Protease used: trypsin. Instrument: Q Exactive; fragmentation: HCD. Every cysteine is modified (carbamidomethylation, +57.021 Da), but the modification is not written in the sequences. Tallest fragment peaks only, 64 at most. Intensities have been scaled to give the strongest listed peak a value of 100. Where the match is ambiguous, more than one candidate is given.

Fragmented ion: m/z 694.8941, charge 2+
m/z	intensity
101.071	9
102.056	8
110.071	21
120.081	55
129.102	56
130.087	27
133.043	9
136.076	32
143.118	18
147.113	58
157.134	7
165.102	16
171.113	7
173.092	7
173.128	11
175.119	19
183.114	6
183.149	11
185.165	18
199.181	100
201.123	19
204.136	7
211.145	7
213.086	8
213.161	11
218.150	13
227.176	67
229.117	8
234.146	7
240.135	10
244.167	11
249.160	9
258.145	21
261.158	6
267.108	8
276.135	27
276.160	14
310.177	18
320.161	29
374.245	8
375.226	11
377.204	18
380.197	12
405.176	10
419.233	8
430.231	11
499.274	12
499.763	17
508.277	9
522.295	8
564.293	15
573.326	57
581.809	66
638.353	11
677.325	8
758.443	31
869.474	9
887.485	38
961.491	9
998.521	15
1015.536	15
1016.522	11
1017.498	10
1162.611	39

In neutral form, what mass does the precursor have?
The calculation (m/z − 1.00728) × 2 returns 1387.774 Da.

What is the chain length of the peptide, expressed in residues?
Peptide length = 12 residues.

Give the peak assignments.
101.071: immonium Q
102.056: immonium E
120.081: immonium F
129.102: y1-H2O
130.087: y1-NH3
147.113: y1
173.128: int. VT-CO
183.114: int. VT-H2O
199.181: a2
201.123: int. VT
227.176: b2
258.145: y2-H2O
261.158: int. IF
276.135: int. FQ
276.160: y2
374.245: b3
377.204: y3
405.176: int. FQE
499.274: y9-H2O++
499.763: y9-NH3++
508.277: y9++
573.326: y5
581.809: y10++
638.353: y11++
758.443: y7
869.474: y8-H2O
887.485: y8
998.521: y9-NH3
1015.536: y9
1162.611: y10

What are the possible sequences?
* LIFQEGKPVTEK | 0.99

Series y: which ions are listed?
y1, y2, y3, y5, y7, y8, y9, y10 and y11.

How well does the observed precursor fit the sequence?
Against the calculated m/z of 694.8928, the error is +1.8 ppm.